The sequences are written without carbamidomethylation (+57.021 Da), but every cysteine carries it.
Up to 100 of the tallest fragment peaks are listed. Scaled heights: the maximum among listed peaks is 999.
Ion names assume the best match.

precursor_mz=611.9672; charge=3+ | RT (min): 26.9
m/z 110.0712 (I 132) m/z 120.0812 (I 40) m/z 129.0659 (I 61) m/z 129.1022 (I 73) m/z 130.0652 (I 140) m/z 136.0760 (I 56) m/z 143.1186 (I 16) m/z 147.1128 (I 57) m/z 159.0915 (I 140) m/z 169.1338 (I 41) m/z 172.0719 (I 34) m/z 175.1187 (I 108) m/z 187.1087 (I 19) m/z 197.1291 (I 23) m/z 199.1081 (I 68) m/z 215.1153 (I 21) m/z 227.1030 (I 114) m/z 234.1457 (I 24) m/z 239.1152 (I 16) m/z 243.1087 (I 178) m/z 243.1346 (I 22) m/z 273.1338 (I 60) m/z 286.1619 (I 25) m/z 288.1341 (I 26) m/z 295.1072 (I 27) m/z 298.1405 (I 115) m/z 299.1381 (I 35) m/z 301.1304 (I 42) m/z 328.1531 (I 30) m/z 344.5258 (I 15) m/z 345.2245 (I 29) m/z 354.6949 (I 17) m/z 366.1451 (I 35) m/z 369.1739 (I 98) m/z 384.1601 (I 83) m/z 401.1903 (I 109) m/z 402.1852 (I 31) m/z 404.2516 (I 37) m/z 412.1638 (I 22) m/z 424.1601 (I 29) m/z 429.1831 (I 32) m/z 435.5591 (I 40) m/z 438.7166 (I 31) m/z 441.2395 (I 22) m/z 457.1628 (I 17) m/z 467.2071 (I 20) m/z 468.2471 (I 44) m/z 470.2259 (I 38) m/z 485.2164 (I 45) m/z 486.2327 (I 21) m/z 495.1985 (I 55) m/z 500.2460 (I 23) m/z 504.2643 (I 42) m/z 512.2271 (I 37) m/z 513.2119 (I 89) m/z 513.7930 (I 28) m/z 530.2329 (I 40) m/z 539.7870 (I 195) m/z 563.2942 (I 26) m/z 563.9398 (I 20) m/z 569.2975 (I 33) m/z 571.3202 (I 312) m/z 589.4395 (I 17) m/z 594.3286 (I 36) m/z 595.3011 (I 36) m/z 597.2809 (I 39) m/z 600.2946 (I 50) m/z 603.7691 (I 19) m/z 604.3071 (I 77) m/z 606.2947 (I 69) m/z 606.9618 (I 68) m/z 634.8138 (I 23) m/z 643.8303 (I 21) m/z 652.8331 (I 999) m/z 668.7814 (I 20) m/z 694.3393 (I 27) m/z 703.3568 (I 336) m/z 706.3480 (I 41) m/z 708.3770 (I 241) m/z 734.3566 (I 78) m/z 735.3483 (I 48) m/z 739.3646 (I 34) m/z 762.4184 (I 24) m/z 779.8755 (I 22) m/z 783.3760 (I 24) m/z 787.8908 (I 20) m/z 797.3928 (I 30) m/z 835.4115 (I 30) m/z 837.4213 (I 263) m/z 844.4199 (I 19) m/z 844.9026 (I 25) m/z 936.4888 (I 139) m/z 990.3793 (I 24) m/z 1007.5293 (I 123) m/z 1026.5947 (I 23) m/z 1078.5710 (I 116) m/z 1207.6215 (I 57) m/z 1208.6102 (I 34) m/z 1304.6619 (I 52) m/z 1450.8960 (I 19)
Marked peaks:
mz,ion
110.0712,imm(H)
129.0659,b2
159.0915,imm(W)
172.0719,internal GN
175.1187,y1
199.1081,internal TP
215.1153,a3
227.1030,internal PE
243.1087,b3
273.1338,internal NW-CO
286.1619,y5^2
288.1341,internal WT
298.1405,internal PEA
301.1304,internal NW
328.1531,internal TPE
345.2245,y3
354.6949,y6^2
369.1739,internal PEAA
401.1903,a4
412.1638,b4-NH3
429.1831,b4
468.2471,internal PEAAV
504.2643,y9^2
512.2271,b5-H2O
513.2119,b5-NH3
530.2329,b5
539.7870,y10^2
571.3202,y5
595.3011,y11-H2O^2
604.3071,y11^2
606.2947,p-NH3^3
643.8303,y12-H2O^2
652.8331,y12^2
703.3568,y13^2
708.3770,y6
787.8908,y14-NH3^2
837.4213,y7
844.4199,y15-H2O^2
844.9026,y15-NH3^2
936.4888,y8
1007.5293,y9
1078.5710,y10
1207.6215,y11
1304.6619,y12
Candidates:
#1 AGNWTPEAAVEHPEAVR: 99%
PTMs: none | Formula: C80H120N24O26 | Precursor error: -0.4 ppm | Protein match: Hcy-binding domain-containing protein (LOC118313322, A0A8D3ADK7) | Measured neutral mass: 1832.880 Da

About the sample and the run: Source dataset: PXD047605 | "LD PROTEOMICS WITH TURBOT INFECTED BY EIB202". Source organism: Scophthalmus maximus. Sample details: material: liver lipid droplets; time: 48 hours post-injection; treatment: PBS injection (control). The peptides come from proteins digested with trypsin. Instrument = Q Exactive HF; fragmentation = HCD.